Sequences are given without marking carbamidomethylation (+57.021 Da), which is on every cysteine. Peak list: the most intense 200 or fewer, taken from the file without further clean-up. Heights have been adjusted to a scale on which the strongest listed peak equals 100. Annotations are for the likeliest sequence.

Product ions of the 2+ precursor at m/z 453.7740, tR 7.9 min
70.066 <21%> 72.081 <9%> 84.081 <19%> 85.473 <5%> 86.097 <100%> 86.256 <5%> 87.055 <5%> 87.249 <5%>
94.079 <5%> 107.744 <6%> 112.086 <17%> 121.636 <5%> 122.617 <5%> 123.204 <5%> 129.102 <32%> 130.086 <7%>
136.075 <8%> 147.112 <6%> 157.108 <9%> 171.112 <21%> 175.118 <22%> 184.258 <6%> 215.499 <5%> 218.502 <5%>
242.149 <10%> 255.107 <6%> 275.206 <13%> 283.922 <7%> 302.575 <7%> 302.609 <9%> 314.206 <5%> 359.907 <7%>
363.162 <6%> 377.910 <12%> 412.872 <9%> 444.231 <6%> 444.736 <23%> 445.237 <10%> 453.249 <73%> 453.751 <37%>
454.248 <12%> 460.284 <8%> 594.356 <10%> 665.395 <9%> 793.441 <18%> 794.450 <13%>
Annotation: 147.112 is y1 +K, 275.206 is y2 +K, 594.356 is y5 +YGV, 665.395 is y6 +A, 171.112 is b2 +IG, 242.149 is b3 +A, 129.102 is y1-H2O, 130.086 is y1-NH3, 363.162 is int(GAAY), 72.081 is V immonium, 84.081 is K-NH3 immonium, 86.097 is L/I immonium, 136.075 is Y immonium
Top candidate: IGAAYGVKK, 0.99
Precursor mass error: -0.0 ppm | Intensity explained: 39% | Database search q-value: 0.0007 | Protein match: Phosphoglucomutase (ASPBRDRAFT_26569, A0A1L9UWS2) | Residues: 74-82 | Observed mass: 905.533 Da

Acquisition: Organism(s): Aspergillus brasiliensis CBS 101740. Sample details: strain: CBS 101740; material: conidia; treatment: untreated control; dose: 0 J/cm2. The protease used was trypsin. Recorded on Q Exactive HF.